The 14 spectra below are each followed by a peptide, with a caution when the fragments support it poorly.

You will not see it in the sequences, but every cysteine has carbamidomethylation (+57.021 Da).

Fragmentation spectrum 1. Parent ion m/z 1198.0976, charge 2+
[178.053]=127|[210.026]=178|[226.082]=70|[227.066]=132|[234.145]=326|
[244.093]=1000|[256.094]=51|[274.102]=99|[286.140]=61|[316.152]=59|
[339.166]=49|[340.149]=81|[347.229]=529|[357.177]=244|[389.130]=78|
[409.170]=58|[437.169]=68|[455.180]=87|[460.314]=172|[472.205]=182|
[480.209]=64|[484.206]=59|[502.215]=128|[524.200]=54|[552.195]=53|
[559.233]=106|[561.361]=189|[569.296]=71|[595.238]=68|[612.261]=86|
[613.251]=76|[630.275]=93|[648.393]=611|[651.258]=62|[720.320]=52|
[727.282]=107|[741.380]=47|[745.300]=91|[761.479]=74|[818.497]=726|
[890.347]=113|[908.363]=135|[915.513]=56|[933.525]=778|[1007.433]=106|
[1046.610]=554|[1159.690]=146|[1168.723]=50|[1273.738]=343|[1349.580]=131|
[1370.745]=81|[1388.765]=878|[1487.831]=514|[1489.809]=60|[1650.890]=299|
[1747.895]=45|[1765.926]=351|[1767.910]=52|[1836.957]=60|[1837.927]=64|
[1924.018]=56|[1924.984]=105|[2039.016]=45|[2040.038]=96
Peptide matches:
1) DQLDSADYVDNLIDGLSTILSK (99%)
Modifications: none
Intensity explained: 86%
What each peak is: 226.082 b2-18, 227.066 b2-17, 234.145 y2, 244.093 b2, 256.094 int DSA-18, 274.102 int DSA, 286.140 int IDG, 316.152 int LDS, 339.166 b3-18, 340.149 b3-17, 347.229 y3, 357.177 b3, 389.130 int DSAD, 437.169 int SADY, 455.180 b4-17, 460.314 y4, 472.205 b4, 559.233 b5, 561.361 y5, 612.261 b6-18, 613.251 b6-17, 630.275 b6, 648.393 y6, 745.300 b7, 761.479 y7, 818.497 y8, 890.347 b8-18, 908.363 b8, 915.513 y9-18, 933.525 y9, 1007.433 b9, 1046.610 y10, 1159.690 y11, 1273.738 y12, 1349.580 b12, 1370.745 y13-18, 1388.765 y13, 1487.831 y14, 1650.890 y15, 1765.926 y16, 1836.957 y17, 2039.016 y19

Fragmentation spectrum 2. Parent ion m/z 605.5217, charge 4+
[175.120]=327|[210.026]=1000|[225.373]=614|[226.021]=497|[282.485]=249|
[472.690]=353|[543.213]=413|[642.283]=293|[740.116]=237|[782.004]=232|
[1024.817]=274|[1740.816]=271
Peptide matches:
1) HSSSGSVGNNCSNSTEPNKKGDR (60%)
2) anything else (40%)
What each peak is: 175.120 y1, 543.213 b6, 642.283 b7

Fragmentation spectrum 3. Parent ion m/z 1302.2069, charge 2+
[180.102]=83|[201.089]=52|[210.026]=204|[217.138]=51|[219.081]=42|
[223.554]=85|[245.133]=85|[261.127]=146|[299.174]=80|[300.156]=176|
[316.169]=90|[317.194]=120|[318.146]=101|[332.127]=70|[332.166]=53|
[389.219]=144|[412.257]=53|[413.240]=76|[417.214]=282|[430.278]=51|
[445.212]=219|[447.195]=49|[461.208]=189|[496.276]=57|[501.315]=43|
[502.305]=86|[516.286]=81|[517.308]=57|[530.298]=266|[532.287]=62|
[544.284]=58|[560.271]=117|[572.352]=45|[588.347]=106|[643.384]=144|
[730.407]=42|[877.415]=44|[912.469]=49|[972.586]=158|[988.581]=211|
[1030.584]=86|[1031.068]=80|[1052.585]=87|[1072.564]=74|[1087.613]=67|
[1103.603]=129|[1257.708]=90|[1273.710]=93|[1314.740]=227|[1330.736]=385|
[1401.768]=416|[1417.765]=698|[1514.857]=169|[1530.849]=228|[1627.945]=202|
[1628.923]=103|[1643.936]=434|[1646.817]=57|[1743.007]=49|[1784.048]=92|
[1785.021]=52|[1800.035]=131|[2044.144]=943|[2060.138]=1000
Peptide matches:
1) LMAEVPYGVLLSGGLDSSLIASIAAR (99%)
Modifications: none
Intensity explained: 54%
What each peak is: 201.089 int AE, 217.138 a2, 245.133 b2, 300.156 int AEV, 316.169 b3, 317.194 y3, 318.146 int PYG, 332.127 int MAE, 417.214 a4, 430.278 y4, 445.212 b4, 516.286 a5, 517.308 y5, 530.298 int PYGVL, 544.284 b5, 588.347 y6, 643.384 int PYGVLL, 988.581 y10, 1030.584 y21^2+, 1103.603 y11, 1330.736 y14, 1417.765 y15, 1530.849 y16, 1643.936 y17, 1743.007 y18, 1800.035 y19, 2060.138 y21

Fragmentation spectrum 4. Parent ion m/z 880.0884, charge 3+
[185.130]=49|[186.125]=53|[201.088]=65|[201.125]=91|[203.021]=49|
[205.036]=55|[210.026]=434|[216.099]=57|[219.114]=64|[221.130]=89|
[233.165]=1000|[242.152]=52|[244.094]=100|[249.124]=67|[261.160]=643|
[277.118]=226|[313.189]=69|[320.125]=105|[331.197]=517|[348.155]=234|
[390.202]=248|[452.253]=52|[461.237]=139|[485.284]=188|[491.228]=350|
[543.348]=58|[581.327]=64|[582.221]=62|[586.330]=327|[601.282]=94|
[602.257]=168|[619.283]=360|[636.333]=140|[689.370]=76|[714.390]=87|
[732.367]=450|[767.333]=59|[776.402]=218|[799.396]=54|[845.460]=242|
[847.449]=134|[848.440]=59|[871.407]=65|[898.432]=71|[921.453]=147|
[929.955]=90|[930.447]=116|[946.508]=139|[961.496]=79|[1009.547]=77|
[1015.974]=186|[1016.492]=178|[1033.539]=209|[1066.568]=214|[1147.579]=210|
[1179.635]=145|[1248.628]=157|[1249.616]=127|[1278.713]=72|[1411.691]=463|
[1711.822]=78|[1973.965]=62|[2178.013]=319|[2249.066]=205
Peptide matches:
1) LFEAFGDFDGKYTNSTLIQCPSK (99%)
Modifications: only the fixed ones
Intensity explained: 69%
What each peak is: 186.125 int GK, 201.088 int EA, 216.099 int TN, 219.114 int AF, 233.165 a2, 242.152 int IQ, 249.124 int FE-28, 261.160 b2, 277.118 int FE, 313.189 y3-18, 320.125 int FGD, 331.197 y3, 348.155 int FEA, 390.202 b3, 461.237 b4, 491.228 y4, 601.282 y5-18, 602.257 y5-17, 619.283 y5, 732.367 y6, 845.460 y7, 921.453 y16-17^2+, 929.955 y16^2+, 946.508 y8, 1015.974 y18^2+, 1016.492 y9-17, 1033.539 y9, 1147.579 y10, 1248.628 y11, 1411.691 y12, 1711.822 y15, 1973.965 y17, 2178.013 y19, 2249.066 y20

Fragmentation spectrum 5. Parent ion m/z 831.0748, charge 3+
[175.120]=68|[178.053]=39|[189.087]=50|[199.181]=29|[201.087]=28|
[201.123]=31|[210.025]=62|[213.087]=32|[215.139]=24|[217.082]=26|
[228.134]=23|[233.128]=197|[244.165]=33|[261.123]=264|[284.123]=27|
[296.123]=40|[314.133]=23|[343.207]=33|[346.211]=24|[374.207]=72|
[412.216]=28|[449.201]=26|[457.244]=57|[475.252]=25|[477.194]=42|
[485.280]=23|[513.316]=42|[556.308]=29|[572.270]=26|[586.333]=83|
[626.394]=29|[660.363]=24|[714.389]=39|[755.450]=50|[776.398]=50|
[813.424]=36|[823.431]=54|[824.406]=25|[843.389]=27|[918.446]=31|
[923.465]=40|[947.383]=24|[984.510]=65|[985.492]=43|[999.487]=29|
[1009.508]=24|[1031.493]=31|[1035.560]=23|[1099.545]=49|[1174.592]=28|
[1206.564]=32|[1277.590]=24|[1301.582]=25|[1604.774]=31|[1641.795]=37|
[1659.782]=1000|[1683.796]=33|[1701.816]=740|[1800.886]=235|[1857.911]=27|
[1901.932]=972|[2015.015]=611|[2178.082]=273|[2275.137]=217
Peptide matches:
1) DTPYITVPFRSDDNDEIAVAPR (99%)
Modifications: none
Intensity explained: 67%
What each peak is: 175.120 y1, 189.087 a2, 201.123 int TV, 215.139 int IT, 217.082 b2, 233.128 int PY-28, 261.123 int PY, 296.123 b3-18, 314.133 b3, 343.207 y3, 374.207 int PYI, 449.201 a4, 475.252 int TPYI, 477.194 b4, 513.316 y5, 572.270 b5-18, 626.394 y6, 755.450 y7, 984.510 y9, 999.487 y18-17^2+, 1099.545 y10, 1301.582 y12, 1604.774 y14, 1683.796 y15-18, 1701.816 y15, 1800.886 y16, 1901.932 y17, 2015.015 y18, 2178.082 y19, 2275.137 y20

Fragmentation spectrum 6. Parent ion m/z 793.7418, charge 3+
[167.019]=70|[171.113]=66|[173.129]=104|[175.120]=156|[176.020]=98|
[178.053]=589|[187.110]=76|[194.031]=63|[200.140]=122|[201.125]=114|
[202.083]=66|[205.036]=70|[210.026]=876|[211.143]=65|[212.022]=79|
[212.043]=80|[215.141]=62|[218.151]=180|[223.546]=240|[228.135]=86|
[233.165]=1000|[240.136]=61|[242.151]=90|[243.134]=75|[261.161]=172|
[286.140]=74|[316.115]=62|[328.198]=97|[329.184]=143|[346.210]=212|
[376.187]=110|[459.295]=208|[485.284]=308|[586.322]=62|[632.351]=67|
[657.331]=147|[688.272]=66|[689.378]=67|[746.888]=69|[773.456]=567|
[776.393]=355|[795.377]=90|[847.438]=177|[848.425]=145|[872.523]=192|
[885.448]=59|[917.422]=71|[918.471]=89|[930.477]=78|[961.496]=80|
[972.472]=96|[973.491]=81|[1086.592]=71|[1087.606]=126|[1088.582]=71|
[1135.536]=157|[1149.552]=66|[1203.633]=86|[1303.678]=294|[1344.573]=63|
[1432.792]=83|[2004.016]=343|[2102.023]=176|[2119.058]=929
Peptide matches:
1) LFDGSGEEIKTDSQVSNIIQAK (90%)
Modifications: none
Intensity explained: 52%
What each peak is: 187.110 int VS, 200.140 y2-18, 201.125 y2-17, 202.083 int SN, 215.141 int EI-28, 218.151 y2, 228.135 int QV, 233.165 a2, 242.151 int IQ, 243.134 int EI, 261.161 b2, 316.115 int GEE, 328.198 y3-18, 329.184 y3-17, 346.210 y3, 376.187 b3, 459.295 y4, 773.456 y7, 795.377 b15-17^2+, 872.523 y8, 930.477 y17^2+, 1087.606 y10, 1303.678 y12, 2004.016 y19, 2102.023 y20-17, 2119.058 y20

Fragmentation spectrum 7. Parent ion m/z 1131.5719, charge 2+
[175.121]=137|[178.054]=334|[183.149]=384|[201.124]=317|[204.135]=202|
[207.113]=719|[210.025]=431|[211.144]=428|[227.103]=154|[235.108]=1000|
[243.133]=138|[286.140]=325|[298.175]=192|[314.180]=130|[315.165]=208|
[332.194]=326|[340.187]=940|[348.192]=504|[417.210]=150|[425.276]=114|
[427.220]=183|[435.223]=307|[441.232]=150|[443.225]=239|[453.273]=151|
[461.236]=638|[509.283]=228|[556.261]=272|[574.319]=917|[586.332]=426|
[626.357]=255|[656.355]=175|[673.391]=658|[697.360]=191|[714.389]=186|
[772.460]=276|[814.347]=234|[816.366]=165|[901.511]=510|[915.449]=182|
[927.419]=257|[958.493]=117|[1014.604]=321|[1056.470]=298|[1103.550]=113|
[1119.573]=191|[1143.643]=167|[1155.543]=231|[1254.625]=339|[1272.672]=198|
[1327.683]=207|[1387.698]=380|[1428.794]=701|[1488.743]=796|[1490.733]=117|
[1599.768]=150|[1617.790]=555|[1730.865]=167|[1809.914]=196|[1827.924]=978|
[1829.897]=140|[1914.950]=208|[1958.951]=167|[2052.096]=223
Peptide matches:
1) SFLSPLETDEEIEVVIEQGK (99%)
Modifications: none
Intensity explained: 66%
What each peak is: 183.149 int PL-28, 201.124 int LS, 204.135 y2, 207.113 a2, 211.144 int PL, 235.108 b2, 243.133 int LE, 298.175 int LSP, 314.180 y3-18, 315.165 y3-17, 332.194 y3, 340.187 int PLE, 348.192 b3, 417.210 b4-18, 427.220 int SPLE, 435.223 b4, 441.232 int PLET, 443.225 y4-18, 461.236 y4, 556.261 int PLETD, 574.319 y5, 656.355 y6-17, 673.391 y6, 772.460 y7, 901.511 y8, 1272.672 y11, 1387.698 y12, 1488.743 y13, 1599.768 y14-18, 1617.790 y14, 1730.865 y15, 1809.914 y16-18, 1827.924 y16, 1914.950 y17

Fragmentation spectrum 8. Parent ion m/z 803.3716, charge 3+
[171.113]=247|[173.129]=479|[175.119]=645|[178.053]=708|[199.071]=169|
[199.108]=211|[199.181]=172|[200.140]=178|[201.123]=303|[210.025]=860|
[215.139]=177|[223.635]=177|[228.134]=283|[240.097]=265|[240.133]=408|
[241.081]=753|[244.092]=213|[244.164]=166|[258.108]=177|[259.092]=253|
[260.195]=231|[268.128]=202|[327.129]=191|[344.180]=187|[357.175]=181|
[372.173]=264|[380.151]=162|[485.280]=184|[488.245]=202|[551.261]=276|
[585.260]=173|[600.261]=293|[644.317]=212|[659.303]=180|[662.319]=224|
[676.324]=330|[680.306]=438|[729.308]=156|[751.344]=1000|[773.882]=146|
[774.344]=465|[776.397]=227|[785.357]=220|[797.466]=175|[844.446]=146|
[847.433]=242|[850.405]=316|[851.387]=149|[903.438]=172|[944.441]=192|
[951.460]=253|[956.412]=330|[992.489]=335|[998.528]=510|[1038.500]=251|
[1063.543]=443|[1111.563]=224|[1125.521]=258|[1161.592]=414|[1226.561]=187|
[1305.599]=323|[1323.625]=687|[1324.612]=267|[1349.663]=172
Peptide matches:
1) [+42.0106]-SEINNENLEPTSSTVAESTESK (99%)
Modifications: acetylation on the N-terminus
Intensity explained: 33%
What each peak is: 241.081 b2-18, 259.092 b2, 344.180 a3, 357.175 int EIN, 372.173 b3, 551.261 y5, 600.261 b5, 662.319 y13^2+, 680.306 y6, 729.308 b6, 751.344 y7, 850.405 y8, 951.460 y9, 1038.500 y10, 1125.521 y11, 1226.561 y12, 1305.599 y13-18, 1323.625 y13

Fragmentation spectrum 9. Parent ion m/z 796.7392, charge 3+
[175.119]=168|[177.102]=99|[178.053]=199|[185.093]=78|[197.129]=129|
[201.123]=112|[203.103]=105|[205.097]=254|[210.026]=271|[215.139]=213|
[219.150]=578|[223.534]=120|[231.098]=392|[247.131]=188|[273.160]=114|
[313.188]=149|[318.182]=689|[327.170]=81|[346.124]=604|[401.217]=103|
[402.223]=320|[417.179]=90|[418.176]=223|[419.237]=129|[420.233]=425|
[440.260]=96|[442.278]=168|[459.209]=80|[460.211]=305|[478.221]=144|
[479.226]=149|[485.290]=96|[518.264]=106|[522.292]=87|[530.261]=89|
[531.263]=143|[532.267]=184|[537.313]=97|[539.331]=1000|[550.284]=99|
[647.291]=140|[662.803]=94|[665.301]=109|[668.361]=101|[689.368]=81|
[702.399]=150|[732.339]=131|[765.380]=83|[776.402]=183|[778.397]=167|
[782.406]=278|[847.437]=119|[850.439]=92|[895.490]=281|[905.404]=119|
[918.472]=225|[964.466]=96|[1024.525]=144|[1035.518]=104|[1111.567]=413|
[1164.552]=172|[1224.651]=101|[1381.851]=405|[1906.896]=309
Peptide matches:
1) IQHLTEQNAELSEINSSFLSK (90%)
Modifications: none
Intensity explained: 15%
What each peak is: 518.264 b9^2+, 668.361 y6, 765.380 y7-17, 782.406 y7, 850.439 b7, 895.490 y8, 964.466 b8, 1024.525 y9, 1035.518 b9, 1111.567 y10, 1164.552 b10, 1224.651 y11

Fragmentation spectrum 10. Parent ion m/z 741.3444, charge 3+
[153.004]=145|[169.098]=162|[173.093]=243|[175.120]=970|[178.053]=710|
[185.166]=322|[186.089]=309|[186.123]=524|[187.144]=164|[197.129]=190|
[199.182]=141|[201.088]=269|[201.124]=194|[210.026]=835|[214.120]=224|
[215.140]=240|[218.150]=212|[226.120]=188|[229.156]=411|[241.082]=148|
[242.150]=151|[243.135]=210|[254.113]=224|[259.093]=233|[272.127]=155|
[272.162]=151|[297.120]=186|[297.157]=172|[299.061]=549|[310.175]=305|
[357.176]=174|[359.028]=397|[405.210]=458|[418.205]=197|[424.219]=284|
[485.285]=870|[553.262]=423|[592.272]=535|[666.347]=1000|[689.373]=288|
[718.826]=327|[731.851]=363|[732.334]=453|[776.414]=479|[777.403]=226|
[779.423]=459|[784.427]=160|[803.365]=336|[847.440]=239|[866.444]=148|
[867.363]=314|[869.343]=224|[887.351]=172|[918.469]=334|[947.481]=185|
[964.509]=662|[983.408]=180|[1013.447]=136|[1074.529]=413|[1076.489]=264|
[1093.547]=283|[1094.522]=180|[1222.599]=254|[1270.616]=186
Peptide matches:
1) NVNNDNDTLEEGQILENYK (99%)
Modifications: none
Intensity explained: 26%
What each peak is: 186.123 a2, 214.120 b2, 310.175 y2, 357.176 int LEN, 424.219 y3, 553.262 y4, 666.347 y5, 779.423 y6, 869.343 b8-18, 887.351 b8, 947.481 y8-17, 964.509 y8, 983.408 b9-17, 1093.547 y9, 1222.599 y10

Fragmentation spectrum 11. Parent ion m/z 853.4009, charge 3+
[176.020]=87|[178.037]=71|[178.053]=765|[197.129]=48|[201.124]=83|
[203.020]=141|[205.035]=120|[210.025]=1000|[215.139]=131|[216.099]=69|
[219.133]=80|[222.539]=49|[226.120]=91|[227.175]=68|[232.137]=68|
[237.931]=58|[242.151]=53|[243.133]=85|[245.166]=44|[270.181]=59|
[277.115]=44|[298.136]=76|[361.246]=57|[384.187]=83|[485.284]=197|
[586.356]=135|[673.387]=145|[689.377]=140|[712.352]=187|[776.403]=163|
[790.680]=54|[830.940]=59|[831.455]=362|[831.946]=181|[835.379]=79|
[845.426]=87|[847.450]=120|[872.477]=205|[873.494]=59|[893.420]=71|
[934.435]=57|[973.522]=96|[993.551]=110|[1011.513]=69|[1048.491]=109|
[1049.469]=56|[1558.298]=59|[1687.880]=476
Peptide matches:
1) TPTPTYMAANMEYNTAQSPQTLK (90%)
Modifications: none
Intensity explained: 12%
What each peak is: 361.246 y3, 586.356 y5, 673.387 y6, 872.477 y8, 934.435 b9, 973.522 y9, 1048.491 b10

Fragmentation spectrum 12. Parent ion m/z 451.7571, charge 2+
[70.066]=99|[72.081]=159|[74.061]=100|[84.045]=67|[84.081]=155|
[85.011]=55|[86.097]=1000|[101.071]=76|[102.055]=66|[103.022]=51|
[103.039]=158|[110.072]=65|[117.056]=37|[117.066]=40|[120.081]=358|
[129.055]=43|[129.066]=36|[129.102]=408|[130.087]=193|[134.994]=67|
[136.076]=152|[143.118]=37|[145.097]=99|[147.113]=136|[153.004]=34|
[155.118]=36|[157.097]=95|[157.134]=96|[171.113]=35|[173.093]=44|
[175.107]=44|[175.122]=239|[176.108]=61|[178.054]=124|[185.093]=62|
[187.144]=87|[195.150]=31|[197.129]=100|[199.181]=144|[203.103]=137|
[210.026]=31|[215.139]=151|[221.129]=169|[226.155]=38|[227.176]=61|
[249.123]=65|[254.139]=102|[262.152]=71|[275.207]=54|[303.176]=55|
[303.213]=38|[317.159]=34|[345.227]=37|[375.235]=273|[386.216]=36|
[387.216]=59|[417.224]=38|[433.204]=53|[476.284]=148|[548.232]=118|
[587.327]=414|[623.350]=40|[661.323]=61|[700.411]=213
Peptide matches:
1) TTIGLNQR (98%)
Modifications: none
Intensity explained: 33%
What each peak is: 74.061 a1, 84.045 imm(Q-17), 86.097 imm(L/I), 101.071 imm(Q), 175.107 a2, 175.122 y1, 185.093 b2-18, 203.103 b2, 303.176 y2, 417.224 y3, 587.327 y5, 700.411 y6

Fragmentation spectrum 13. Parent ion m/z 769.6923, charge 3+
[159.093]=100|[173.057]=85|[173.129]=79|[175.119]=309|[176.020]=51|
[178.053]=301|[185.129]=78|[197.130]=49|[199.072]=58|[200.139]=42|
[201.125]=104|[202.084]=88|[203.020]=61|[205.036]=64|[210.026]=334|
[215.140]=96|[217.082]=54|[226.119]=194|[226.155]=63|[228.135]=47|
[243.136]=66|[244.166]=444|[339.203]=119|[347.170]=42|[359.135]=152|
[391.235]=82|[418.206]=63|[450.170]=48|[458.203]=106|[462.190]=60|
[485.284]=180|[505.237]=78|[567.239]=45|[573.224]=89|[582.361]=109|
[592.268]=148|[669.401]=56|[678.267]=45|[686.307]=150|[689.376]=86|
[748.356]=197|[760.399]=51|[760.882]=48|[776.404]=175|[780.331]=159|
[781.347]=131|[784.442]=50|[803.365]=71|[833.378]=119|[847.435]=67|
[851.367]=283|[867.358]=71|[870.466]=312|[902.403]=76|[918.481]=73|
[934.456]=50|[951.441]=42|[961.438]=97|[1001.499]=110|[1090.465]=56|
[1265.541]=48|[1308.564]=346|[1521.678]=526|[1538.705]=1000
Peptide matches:
1) FCHQLFQESEMSNSPQIPK (99%)
Modifications: only the fixed ones
Intensity explained: 19%
What each peak is: 226.155 y2-18, 244.166 y2, 573.224 b4, 582.361 y5, 669.401 y6, 686.307 b5, 833.378 b6, 870.466 y8, 961.438 b7, 1001.499 y9, 1090.465 b8

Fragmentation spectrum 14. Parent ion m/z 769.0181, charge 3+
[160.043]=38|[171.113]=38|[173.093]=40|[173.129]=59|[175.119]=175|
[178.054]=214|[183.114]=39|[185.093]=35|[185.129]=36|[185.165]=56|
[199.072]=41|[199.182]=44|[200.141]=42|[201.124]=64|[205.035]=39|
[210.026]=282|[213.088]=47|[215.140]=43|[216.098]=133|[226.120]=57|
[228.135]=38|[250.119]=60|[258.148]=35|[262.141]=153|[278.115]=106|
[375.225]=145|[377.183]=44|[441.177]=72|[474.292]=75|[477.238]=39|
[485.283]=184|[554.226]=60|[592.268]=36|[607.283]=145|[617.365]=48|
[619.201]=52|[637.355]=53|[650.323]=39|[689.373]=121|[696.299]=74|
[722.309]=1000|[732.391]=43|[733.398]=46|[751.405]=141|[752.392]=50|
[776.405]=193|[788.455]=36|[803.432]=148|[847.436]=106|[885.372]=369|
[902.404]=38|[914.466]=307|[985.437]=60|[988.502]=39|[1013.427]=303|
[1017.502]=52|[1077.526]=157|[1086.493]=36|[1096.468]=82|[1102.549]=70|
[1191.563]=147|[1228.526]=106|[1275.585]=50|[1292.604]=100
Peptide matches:
1) RATYDDYQTNYYNYVIDK (99%)
Modifications: none
Intensity explained: 59%
What each peak is: 173.093 int AT, 216.098 int TN, 250.119 int NY-28, 262.141 y2, 278.115 int NY, 375.225 y3, 377.183 int NYV, 441.177 int NYY, 474.292 y4, 607.283 b5, 637.355 y5, 696.299 b11^2+, 722.309 b6, 733.398 y6-18, 751.405 y6, 885.372 b7, 914.466 y7, 985.437 a8, 1013.427 b8, 1077.526 y8, 1096.468 b9-18, 1191.563 y9, 1228.526 b10, 1275.585 y10-17, 1292.604 y10

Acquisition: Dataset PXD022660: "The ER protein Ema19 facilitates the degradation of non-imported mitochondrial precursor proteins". Species listed for the study: Chlamydomonas reinhardtii and Saccharomyces cerevisiae. The sample was digested using trypsin. The mass spectrometer was Q Exactive HF. Processing: isotope clusters collapsed and converted to charge 1; other peaks left as measured.